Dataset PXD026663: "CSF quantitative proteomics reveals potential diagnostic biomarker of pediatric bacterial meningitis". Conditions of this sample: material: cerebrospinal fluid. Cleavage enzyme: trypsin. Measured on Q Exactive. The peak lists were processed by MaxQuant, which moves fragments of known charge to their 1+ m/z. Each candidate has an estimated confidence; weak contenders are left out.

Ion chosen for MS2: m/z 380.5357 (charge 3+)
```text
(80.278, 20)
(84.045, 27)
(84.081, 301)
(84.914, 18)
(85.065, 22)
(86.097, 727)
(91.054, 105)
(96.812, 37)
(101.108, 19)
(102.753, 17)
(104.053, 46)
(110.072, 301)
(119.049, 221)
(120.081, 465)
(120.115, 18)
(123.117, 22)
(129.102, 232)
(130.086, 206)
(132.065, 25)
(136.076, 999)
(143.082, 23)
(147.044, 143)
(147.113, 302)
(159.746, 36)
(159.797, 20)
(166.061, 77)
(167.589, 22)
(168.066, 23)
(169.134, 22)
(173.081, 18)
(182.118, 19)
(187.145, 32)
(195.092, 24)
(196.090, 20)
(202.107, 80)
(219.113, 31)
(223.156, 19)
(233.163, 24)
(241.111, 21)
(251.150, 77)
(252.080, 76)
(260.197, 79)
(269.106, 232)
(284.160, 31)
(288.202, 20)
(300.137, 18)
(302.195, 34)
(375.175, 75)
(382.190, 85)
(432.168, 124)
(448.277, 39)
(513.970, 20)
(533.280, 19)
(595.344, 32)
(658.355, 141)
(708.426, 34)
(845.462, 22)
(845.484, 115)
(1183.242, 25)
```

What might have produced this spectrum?
1) YMHLFSTIK: 0.99

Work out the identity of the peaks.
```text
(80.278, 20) unknown
(84.045, 27) unknown
(84.081, 301) imm(K-NH3)
(84.914, 18) unknown
(85.065, 22) unknown
(86.097, 727) imm(L/I)
(91.054, 105) unknown
(96.812, 37) unknown
(101.108, 19) imm(K)
(102.753, 17) unknown
(104.053, 46) imm(M)
(110.072, 301) imm(H)
(119.049, 221) unknown
(120.081, 465) imm(F)
(120.115, 18) unknown
(123.117, 22) unknown
(129.102, 232) y1-H2O
(130.086, 206) y1-NH3
(132.065, 25) unknown
(136.076, 999) imm(Y)
(143.082, 23) unknown
(147.044, 143) unknown
(147.113, 302) y1
(159.746, 36) unknown
(159.797, 20) unknown
(166.061, 77) unknown
(167.589, 22) unknown
(168.066, 23) unknown
(169.134, 22) unknown
(173.081, 18) unknown
(182.118, 19) unknown
(187.145, 32) unknown
(195.092, 24) unknown
(196.090, 20) unknown
(202.107, 80) unknown
(219.113, 31) unknown
(223.156, 19) int(HL-CO)
(233.163, 24) unknown
(241.111, 21) int(MH-CO)
(251.150, 77) int(HL)
(252.080, 76) unknown
(260.197, 79) y2
(269.106, 232) int(MH)
(284.160, 31) unknown
(288.202, 20) unknown
(300.137, 18) unknown
(302.195, 34) unknown
(375.175, 75) unknown
(382.190, 85) int(MHL)
(432.168, 124) b3
(448.277, 39) y4
(513.970, 20) unknown
(533.280, 19) unknown
(595.344, 32) y5
(658.355, 141) unknown
(708.426, 34) y6
(845.462, 22) unknown
(845.484, 115) y7
(1183.242, 25) unknown
```